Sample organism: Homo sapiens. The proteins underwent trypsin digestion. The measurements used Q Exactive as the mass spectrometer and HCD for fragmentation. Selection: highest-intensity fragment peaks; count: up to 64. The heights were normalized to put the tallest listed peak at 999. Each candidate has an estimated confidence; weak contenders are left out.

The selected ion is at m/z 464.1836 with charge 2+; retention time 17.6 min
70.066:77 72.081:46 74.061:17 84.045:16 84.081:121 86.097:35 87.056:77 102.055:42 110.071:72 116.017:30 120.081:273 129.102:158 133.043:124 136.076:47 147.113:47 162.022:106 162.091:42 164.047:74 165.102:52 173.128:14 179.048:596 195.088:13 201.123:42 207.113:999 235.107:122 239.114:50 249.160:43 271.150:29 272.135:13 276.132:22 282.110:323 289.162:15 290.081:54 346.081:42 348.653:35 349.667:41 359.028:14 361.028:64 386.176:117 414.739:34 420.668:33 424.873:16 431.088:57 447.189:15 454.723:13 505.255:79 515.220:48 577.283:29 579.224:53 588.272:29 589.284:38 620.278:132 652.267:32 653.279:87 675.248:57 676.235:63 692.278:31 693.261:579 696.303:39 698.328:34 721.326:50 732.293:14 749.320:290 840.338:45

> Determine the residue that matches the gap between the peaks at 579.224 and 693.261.
Peak-to-peak difference 114.037; matches asparagine (N), residue mass 114.043.

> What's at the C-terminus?
Cysteine [C].

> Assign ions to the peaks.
[(179.048, "y(1) +C[Carbamidomethyl]"), (579.224, "y(4) +RN[Deamidated]E"), (693.261, "y(5) +N"), (420.668, "y(6)²⁺ +F"), (235.107, "b(2) +SF"), (505.255, "b(4) +NR"), (620.278, "b(5) +N[Deamidated]"), (749.320, "b(6) +E"), (290.081, "y(2)-H2O"), (675.248, "y(5)-H2O"), (676.235, "y(5)-NH3"), (732.293, "b(6)-NH3"), (207.113, "a(2)"), (721.326, "a(6)"), (271.150, "int. NR"), (272.135, "int. RN[Deamidated]"), (386.176, "int. NRN[Deamidated]"), (515.220, "int. NRN[Deamidated]E"), (84.045, "Imm-E-H2O"), (87.056, "Imm-N"), (102.055, "Imm-E"), (120.081, "Imm-F"), (133.043, "Imm-C(cam)")]

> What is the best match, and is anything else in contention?
SFNRN[Deamidated]EC[Carbamidomethyl] (prob. 98%)

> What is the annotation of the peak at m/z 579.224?
m/z 579.224 represents y(4), namely the last 4 residues (RNEC), charge 1+.

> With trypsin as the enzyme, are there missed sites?
Yes, 1; the enzyme did not cut after R4.

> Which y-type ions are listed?
y1, y4, y5 and y6.